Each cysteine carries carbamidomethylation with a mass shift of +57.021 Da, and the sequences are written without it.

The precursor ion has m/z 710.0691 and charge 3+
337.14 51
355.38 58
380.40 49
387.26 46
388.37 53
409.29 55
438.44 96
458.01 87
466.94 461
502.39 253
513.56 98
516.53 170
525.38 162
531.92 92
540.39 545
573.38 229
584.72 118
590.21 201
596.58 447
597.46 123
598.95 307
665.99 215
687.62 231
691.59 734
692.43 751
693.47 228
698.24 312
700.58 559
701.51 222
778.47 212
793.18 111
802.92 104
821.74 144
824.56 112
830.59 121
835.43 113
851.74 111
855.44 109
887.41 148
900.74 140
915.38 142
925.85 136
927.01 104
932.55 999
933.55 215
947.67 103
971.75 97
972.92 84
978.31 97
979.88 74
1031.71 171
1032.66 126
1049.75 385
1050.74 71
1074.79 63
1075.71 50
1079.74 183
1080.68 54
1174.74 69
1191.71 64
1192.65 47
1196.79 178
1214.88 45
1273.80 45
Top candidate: KPIVVSAPASVFPYVANGGVR
Conf.: very likely, 90%
Modifications: none
Formula: C99H158N26O26
Precursor error: +0.7 ppm
Intensity explained: 43%
Backbone bonds with an ion: 7 of 20
Annotation: 388.37 [y4], 502.39 [y5], 573.38 [y6], 835.43 [y8], 932.55 [y9], 1079.74 [y10], 540.39 [y10(2+)], 438.44 [b4], 1049.75 [b11], 525.38 [b11(2+)], 1196.79 [b12], 598.95 [b12(2+)], 778.47 [b15(2+)], 1031.71 [b11-H2O], 516.53 [b11-H2O(2+)], 466.94 [y9(2+) or b10-H2O(2+)], 590.21 [y11(2+) or b12-H2O(2+)], 933.55 [y9 M+1], 1032.66 [b11-H2O M+1], 1050.74 [b11 M+1], 1080.68 [y10 M+1]

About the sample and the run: The origin of the sample is Arabidopsis thaliana. The digesting enzyme was trypsin. Recorded on LTQ Orbitrap Velos. Fragment tolerance: 0.5 m/z.